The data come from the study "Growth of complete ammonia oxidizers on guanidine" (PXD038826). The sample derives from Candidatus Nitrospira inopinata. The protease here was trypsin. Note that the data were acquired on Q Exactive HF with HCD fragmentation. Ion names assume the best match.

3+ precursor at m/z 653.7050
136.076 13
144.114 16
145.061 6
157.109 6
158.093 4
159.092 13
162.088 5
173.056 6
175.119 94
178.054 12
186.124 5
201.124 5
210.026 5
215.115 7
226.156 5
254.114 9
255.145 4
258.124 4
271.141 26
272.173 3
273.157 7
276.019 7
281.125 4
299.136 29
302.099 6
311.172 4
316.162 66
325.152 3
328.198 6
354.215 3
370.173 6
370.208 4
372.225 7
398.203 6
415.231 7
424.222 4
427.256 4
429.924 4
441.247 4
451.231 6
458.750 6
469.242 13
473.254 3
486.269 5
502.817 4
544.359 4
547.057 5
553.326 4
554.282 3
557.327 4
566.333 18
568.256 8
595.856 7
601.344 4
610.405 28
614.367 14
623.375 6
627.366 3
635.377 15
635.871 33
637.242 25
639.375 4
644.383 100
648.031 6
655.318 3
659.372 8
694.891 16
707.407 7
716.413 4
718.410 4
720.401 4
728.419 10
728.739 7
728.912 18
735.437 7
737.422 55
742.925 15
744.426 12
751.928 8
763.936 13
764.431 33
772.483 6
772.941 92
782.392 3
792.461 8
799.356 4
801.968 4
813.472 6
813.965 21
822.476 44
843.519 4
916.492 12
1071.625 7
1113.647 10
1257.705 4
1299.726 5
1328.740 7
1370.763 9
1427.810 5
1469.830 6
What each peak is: 644.383 -> y10^2 | 175.119 -> y1 | 772.941 -> y12^2 | 316.162 -> b3 | 737.422 -> y11^2 | 822.476 -> y13^2 | 635.871 -> y10-NH3^2 | 764.431 -> y12-NH3^2 | 299.136 -> b3-NH3 | 813.965 -> y13-NH3^2 | 728.912 -> y11-NH3^2 | 469.242 -> b5-NH3 | 159.092 -> Imm-W | 415.231 -> b4 | 735.437 -> y6 | 595.856 -> y9^2 | 157.109 -> y1-H2O | 648.031 -> p-NH3^3 | 145.061 -> b2 | 328.198 -> int(GK[Carbamyl]V) | 398.203 -> b4-NH3 | 486.269 -> b5 | 553.326 -> int(PWLR) | 718.410 -> y6-NH3 | 258.124 -> int(AW) | 158.093 -> y1-NH3 | 502.817 -> y8^2 | 655.318 -> b6-NH3
Possible identities:
1. SGK[Carbamyl]VAWPWLRPHLGRR (fair, 80%)
2. [Carbamyl]-SGKVAWPWLRPHLGRR (speculative, 10%)
Localization is not certain.
Protein match: Plastocyanin-like domain-containing protein (NITINOP_0728, A0A0S4KMV8) | Protein positions: 647-662